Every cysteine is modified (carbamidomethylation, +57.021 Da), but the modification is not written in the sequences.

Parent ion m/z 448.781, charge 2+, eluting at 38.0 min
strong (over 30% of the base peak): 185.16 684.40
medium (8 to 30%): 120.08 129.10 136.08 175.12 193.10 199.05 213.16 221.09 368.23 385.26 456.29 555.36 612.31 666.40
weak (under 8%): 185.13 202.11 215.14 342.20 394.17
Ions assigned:
| m/z | ion |
|---|---|
| 175.12 | y1 |
| 185.16 | a2 |
| 213.16 | b2 |
| 342.20 | b3 |
| 368.23 | y3-17 |
| 385.26 | y3 |
| 456.29 | y4 |
| 555.36 | y5 |
| 666.40 | y6-18 |
| 684.40 | y6 |
Suggested sequence: VIEVAPIR (near certain)
Mods: none
Monoisotopic mass: 895.5491 Da
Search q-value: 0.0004
Order not shown by the fragments: V1-I2, P6-I7

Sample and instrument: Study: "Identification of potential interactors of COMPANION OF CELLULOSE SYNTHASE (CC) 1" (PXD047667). The sample comes from Arabidopsis thaliana. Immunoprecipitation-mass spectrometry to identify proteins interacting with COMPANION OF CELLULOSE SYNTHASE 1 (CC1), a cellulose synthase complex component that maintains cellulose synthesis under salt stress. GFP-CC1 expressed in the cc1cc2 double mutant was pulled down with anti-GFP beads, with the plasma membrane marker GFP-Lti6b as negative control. The sample: material: seedlings; time: 10 days growth; medium: liquid half-strength Murashige and Skoog with 1% sucrose; extract: microsomal fraction, anti-GFP immunoprecipitation. The sample was digested using trypsin. Which instrument and fragmentation? Q Exactive HF and HCD.